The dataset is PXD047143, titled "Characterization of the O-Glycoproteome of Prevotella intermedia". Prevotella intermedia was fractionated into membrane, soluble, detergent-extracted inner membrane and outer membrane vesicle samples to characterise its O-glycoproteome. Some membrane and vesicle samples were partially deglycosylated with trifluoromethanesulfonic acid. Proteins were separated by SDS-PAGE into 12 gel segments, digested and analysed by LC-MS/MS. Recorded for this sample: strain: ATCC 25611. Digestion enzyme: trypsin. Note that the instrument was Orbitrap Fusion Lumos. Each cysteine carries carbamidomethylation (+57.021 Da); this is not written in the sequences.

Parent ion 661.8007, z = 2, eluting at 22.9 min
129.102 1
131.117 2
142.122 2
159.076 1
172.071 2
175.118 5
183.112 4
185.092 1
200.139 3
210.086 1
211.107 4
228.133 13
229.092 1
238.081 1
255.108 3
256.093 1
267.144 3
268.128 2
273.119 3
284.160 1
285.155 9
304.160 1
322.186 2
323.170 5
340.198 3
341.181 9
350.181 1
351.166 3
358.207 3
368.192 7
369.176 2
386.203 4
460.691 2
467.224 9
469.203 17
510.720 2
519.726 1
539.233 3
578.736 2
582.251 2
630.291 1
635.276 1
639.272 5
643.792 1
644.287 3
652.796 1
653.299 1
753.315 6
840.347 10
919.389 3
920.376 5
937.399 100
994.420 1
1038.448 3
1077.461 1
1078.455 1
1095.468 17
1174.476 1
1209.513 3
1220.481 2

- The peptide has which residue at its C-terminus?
  Arginine, written R.

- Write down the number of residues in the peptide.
  12 residues in total.

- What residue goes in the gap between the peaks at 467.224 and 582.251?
  gap=115.027; residue=aspartate (D); residue mass=115.027

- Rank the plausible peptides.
    LNGTPSNGDYER (confidence 0.99)

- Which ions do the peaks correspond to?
  159.076 -> int(GT), 172.071 -> int(NG), 175.118 -> y1, 185.092 -> int(PS), 200.139 -> a2, 211.107 -> b2-NH3, 228.133 -> b2, 255.108 -> int(NGT-H2O), 267.144 -> b3-H2O, 268.128 -> b3-NH3, 273.119 -> int(NGT), 285.155 -> b3, 304.160 -> y2, 358.207 -> a4, 368.192 -> b4-H2O, 369.176 -> b4-NH3, 386.203 -> b4, 460.691 -> y8-NH3^2, 467.224 -> y3, 469.203 -> y8^2, 510.720 -> y9-H2O^2, 519.726 -> y9^2, 539.233 -> y10-H2O^2, 582.251 -> y4, 639.272 -> y5, 652.796 -> precursor-H2O^2, 653.299 -> precursor-H2O^2 iso1, 753.315 -> y6, 840.347 -> y7, 919.389 -> y8-H2O, 920.376 -> y8-NH3, 937.399 -> y8, 1038.448 -> y9, 1077.461 -> y10-H2O, 1078.455 -> y10-H2O iso1, 1095.468 -> y10, 1209.513 -> y11

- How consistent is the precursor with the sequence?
  Referenced to the computed m/z of 661.8022, the error is -2.3 ppm.

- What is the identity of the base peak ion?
  At m/z 937.399 the ion is y8, which denotes the last 8 residues (PSNGDYER), charge 1+.

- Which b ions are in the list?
  b2, b3 and b4.